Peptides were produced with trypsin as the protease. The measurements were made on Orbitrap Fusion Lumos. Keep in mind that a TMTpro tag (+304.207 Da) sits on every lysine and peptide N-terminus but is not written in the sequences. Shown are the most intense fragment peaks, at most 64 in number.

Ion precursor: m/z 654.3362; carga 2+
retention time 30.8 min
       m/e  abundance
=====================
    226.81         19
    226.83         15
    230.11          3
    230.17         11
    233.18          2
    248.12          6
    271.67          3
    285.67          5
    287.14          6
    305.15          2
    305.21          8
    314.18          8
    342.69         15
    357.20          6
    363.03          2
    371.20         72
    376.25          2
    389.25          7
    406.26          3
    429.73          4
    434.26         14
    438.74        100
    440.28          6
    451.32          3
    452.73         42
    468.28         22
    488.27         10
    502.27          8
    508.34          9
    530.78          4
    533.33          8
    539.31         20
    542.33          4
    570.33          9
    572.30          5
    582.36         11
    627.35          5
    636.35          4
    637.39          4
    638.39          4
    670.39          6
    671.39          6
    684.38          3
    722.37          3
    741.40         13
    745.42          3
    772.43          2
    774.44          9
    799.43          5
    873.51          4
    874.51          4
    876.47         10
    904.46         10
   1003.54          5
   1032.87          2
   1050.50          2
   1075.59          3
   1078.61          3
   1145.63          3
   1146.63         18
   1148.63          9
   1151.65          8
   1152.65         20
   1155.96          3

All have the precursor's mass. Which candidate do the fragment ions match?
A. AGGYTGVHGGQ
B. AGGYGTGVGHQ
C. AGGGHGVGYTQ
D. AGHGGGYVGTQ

D fits best.

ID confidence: 0.99
Annotation: 230.11 y2-18, 248.12 y2, 287.14 y3-18, 305.15 y3, 305.21 whole tag, 342.69 b5^2, 371.20 b6^2, 376.25 b1, 452.73 b7^2, 502.27 b8^2, 530.78 b9^2, 542.33 a3, 570.33 b3, 572.30 b10-18^2, 627.35 b4, 684.38 b5, 741.40 b6, 876.47 a7, 904.46 b7